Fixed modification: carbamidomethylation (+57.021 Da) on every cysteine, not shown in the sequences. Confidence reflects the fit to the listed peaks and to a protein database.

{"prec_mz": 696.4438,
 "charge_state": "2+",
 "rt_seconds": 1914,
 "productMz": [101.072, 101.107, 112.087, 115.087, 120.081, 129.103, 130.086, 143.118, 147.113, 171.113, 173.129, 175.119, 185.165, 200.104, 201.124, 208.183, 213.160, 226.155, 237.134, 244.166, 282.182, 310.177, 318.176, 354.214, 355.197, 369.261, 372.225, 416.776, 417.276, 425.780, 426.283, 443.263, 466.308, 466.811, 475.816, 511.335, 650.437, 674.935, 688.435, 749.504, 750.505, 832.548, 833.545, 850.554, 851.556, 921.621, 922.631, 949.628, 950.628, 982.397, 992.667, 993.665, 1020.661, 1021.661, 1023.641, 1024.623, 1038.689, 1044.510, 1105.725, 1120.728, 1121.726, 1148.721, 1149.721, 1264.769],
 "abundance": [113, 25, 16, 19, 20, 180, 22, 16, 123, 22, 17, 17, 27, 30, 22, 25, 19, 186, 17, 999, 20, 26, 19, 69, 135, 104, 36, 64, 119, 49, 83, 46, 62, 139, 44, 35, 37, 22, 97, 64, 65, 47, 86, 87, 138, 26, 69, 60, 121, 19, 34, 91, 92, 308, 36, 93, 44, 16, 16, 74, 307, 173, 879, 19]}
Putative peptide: VLRPALVTVAQPK
Assignment confidence: secure
Chemical formula: C64H114N18O16
Error: +5.0 ppm
Backbone bonds with an ion: 9 of 12
Neutral mass: 1390.873 Da
Residues the ladder does not order: V1-L2, P4-L6
What each peak is:
| m/z | ion |
|---|---|
| 147.113 | y(1) |
| 244.166 | y(2) |
| 372.225 | y(3) |
| 443.263 | y(4) |
| 213.160 | b(2) |
| 369.261 | b(3) |
| 650.437 | b(6) |
| 749.504 | b(7) |
| 850.554 | b(8) |
| 425.780 | b(8)^2 |
| 949.628 | b(9) |
| 1020.661 | b(10) |
| 1148.721 | b(11) |
| 129.103 | y(1)-H2O |
| 130.086 | y(1)-NH3 |
| 226.155 | y(2)-H2O |
| 354.214 | y(3)-H2O |
| 355.197 | y(3)-NH3 |
| 832.548 | b(8)-H2O |
| 416.776 | b(8)-H2O^2 |
| 185.165 | a(2) |
| 921.621 | a(9) |
| 992.667 | a(10) |
| 1120.728 | a(11) |
| 282.182 | int. PAL |
| 101.072 | imm(Q) |
| 101.107 | imm(K) |
| 112.087 | imm(R-NH3) |

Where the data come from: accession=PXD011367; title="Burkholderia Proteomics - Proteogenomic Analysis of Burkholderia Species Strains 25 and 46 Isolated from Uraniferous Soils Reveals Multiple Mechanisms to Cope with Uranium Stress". The specimen is from Burkholderia sp. H5.7(2011). Digestion protease: trypsin. Which instrument? Q Exactive.